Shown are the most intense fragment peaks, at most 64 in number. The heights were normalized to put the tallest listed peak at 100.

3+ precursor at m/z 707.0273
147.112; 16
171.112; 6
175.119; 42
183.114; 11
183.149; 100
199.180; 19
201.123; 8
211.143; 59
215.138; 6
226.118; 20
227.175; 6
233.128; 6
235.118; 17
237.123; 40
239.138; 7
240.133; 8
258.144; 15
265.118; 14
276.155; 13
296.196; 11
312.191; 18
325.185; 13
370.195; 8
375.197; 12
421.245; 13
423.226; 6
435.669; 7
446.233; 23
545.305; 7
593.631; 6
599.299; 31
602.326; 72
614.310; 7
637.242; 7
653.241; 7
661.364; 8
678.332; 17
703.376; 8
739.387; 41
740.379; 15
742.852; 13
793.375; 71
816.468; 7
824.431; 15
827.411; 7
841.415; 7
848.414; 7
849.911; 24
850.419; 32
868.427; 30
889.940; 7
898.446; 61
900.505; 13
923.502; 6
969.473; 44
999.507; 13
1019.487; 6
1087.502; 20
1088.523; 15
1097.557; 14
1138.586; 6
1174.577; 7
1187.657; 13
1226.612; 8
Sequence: [-17.0265]-QVIPLTEEEKTEHGVAAER
Confidence: very strong, 99%
Molecular formula: C91H147N25O33; Mass error: +0.4 ppm; Explained intensity: 65%; Bonds covered: 14 of 18; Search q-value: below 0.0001; Protein match: Acyl-coenzyme A thioesterase 11 (Acot11, Q8VHQ9); Neutral mass: 2118.060 Da; Residues the ladder does not order: Q1-I3, E9-K10, A17-E18
Fragment ions:
y_1	175.12
y_3	375.20
y_4	446.23
y_5	545.31
y_6	602.33
y_7	739.39
y_7^2	370.20
y_8	868.43
y_9	969.47
y_11	1226.61
y_12^2	678.33
y_13^2	742.85
y_14^2	793.38
y_15^2	849.91
y_16^2	898.45
y_16^3	599.30
b_4	421.25
y_8-18	850.42
a_2	183.11
a_3	296.20
internal-VA	171.11
internal-IP-28	183.15
internal-IP	211.14
internal-LT	215.14
internal-EK-18	240.13
internal-EK	258.14
internal-PLT	312.19

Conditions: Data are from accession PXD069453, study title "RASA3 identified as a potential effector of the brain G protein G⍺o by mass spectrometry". Species sampled: Mus musculus. The digest was prepared with trypsin. The mass spectrometer was Q Exactive Plus.